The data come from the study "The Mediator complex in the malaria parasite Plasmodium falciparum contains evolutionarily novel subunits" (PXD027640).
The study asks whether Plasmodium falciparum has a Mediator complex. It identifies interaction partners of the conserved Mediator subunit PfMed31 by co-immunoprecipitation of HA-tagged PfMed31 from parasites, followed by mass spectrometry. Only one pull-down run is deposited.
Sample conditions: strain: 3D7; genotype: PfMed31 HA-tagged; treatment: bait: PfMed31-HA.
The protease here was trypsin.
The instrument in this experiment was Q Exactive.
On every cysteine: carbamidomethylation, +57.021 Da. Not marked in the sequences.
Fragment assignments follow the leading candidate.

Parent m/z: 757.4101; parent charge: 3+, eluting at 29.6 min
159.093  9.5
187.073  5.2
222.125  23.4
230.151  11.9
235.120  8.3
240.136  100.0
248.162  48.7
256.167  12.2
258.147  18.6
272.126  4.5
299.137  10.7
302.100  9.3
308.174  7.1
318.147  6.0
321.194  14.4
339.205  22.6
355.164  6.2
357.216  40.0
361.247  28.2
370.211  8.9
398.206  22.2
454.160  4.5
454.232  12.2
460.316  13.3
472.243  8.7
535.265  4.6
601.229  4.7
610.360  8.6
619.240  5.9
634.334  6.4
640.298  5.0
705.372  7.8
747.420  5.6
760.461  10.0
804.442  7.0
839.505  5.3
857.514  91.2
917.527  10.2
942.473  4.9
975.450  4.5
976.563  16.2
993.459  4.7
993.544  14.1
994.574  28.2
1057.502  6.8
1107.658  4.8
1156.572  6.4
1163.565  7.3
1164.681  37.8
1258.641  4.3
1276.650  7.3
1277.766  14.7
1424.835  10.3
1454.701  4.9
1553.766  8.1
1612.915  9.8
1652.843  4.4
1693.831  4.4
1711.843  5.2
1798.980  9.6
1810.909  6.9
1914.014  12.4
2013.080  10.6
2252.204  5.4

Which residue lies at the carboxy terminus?
Residue: lysine (K).

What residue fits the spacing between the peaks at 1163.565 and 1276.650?
Gap of 113.085 observed, consistent with residue mass 113.084 for leucine or isoleucine (L/I).

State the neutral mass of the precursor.
Neutral mass: 2269.208 Da; formula: (m/z − 1.00728) × 3.

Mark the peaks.
y2 (248.162), y3 (361.247), y4 (460.316), y7 (760.461), y8 (857.514), y9 (994.574), y10 (1107.658), y11 (1164.681), y12 (1277.766), y13 (1424.835), y15 (1612.915), y17 (1798.980), y18 (1914.014), y19 (2013.080), b2 (258.147), b3 (357.216), b4 (472.243), b9 (993.459), b11 (1163.565), b12 (1276.650), b16 (1711.843), b17 (1810.909), y8-H2O (839.505), y9-H2O (976.563), b2-H2O (240.136), b3-H2O (339.205), b4-H2O (454.232), b6-H2O (640.298), b9-H2O (975.450), b12-H2O (1258.641), b16-H2O (1693.831), a2 (230.151), internal-GE (187.073), internal-HP (235.120), internal-VN(deam)G (272.126), internal-PSN (299.137), internal-N(deam)GE (302.100), internal-GIH (308.174), internal-PSNV (398.206), internal-PSNVVL (610.360)

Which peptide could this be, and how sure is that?
EKVN(deam)GESTFIGIHPSNVVLTK, 0.90

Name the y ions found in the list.
y2, y3, y4, y7, y8, y9, y10, y11, y12, y13, y15, y17, y18 and y19.